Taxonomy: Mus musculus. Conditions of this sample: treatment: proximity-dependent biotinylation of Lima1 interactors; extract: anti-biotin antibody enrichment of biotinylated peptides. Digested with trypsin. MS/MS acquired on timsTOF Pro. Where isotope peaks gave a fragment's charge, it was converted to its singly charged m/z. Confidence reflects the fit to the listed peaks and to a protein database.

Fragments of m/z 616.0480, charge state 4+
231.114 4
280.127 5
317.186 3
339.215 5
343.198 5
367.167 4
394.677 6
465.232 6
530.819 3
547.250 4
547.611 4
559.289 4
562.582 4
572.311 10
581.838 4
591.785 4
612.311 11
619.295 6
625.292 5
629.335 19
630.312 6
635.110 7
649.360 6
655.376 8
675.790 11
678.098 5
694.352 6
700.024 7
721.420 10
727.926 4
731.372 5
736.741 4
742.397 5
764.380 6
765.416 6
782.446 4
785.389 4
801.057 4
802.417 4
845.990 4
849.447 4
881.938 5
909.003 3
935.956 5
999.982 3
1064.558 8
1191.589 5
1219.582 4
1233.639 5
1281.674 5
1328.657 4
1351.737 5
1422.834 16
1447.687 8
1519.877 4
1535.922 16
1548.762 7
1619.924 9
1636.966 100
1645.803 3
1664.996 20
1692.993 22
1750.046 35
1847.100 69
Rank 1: M[+15.9949]SEPLQNVVDHMANHLGVSPNR, low; MSEPLQNVVDHM[+15.9949]ANHLGVSPNR, very low
The peaks do not settle the modification site.
Protein: NFATC2-interacting protein (Nfatc2ip, O09130)
Protein positions: 275-296
Observed mass: 2460.163 Da
Assignments (top candidate):
231.114 4 ?
280.127 5 ?
317.186 3 ?
339.215 5 ?
343.198 5 ?
367.167 4 ?
394.677 6 ?
465.232 6 ?
530.819 3 ?
547.250 4 ?
547.611 4 ?
559.289 4 ?
562.582 4 ?
572.311 10 y5
581.838 4 ?
591.785 4 ?
612.311 11 y6-NH3
619.295 6 ?
625.292 5 ?
629.335 19 y6
630.312 6 ?
635.110 7 ?
649.360 6 ?
655.376 8 ?
675.790 11 ?
678.098 5 ?
694.352 6 ?
700.024 7 y19^3+
721.420 10 ?
727.926 4 ?
731.372 5 ?
736.741 4 ?
742.397 5 ?
764.380 6 ?
765.416 6 ?
782.446 4 ?
785.389 4 ?
801.057 4 ?
802.417 4 ?
845.990 4 ?
849.447 4 ?
881.938 5 ?
909.003 3 ?
935.956 5 y17-NH3^2+
999.982 3 ?
1064.558 8 y10
1191.589 5 ?
1219.582 4 ?
1233.639 5 ?
1281.674 5 ?
1328.657 4 ?
1351.737 5 ?
1422.834 16 ?
1447.687 8 y13
1519.877 4 ?
1535.922 16 ?
1548.762 7 ?
1619.924 9 ?
1636.966 100 ?
1645.803 3 y15
1664.996 20 ?
1692.993 22 ?
1750.046 35 ?
1847.100 69 ?